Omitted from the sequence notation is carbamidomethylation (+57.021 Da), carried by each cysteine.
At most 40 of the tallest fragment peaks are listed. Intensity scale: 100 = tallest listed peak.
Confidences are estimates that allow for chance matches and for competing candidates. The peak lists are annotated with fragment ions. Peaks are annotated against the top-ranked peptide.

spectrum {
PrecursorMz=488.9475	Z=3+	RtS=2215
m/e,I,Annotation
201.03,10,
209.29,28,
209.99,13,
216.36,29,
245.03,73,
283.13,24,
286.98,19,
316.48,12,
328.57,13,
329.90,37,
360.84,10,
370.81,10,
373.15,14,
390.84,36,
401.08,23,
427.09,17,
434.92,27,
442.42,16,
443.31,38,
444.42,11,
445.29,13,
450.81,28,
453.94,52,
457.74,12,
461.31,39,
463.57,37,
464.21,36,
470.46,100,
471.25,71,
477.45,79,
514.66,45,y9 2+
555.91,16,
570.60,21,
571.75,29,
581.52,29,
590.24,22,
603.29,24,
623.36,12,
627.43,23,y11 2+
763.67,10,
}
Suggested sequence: NPLIDDIIGNKPR
Estimated confidence: strong
Runners-up: none in contention
PTMs: none | Chemical formula: C64H109N19O20 | Theoretical neutral mass: 1463.8096 Da | Matched intensity: 6% | Backbone bonds with an ion: 2 of 12 | Taxon: Trichococcus patagoniensis | Residues whose order the peaks leave open: N1-P2, D5-R13

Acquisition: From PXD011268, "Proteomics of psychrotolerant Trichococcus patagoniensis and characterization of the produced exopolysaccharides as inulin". The specimen is from Trichococcus patagoniensis. Digestion: trypsin. Fragmentation: CID; instrument: LTQ Orbitrap. MS2 resolution: low (0.5 m/z tolerance).